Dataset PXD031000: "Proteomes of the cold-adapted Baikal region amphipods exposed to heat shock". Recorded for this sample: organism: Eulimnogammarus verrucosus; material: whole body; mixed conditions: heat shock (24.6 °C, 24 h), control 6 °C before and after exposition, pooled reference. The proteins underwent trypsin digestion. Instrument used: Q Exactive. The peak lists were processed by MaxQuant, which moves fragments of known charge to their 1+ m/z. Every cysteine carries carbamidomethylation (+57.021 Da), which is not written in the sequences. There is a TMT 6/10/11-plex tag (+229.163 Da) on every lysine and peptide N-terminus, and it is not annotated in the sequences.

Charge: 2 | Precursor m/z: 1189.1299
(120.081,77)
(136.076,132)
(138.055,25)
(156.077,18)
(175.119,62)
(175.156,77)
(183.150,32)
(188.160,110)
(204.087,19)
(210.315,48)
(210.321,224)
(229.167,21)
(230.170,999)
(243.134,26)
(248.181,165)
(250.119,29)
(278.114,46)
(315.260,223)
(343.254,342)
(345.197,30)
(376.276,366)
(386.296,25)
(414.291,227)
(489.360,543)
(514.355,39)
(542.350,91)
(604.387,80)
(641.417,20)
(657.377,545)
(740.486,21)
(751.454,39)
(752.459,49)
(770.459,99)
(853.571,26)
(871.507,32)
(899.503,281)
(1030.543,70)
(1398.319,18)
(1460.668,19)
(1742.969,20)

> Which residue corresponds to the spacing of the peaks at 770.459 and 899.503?
Gap: 129.044 | Match: glutamate (E) | Residue mass: 129.043

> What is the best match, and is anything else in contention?
LAQDLEMYGVNYFDIK
Match confidence: very strong
Alternative assignments: none found

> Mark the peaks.
120.081 immonium F; 136.076 immonium Y; 230.170 cleaved tag; 243.134 int. LE; 250.119 int. NY-28; 278.114 int. NY; 315.260 a(1); 343.254 b(1); 376.276 y(1); 386.296 a(2); 414.291 b(2); 489.360 y(2); 514.355 a(3); 542.350 b(3); 604.387 y(3); 657.377 b(4); 751.454 y(4); 770.459 b(5); 871.507 a(6); 899.503 b(6); 1030.543 b(7)

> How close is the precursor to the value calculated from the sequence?
Theory gives m/z 1189.1293; the error is then +0.5 ppm.

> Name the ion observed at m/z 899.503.
The m/z 899.503 peak is b(6), meaning the first 6 residues (LAQDLE), charge 1+.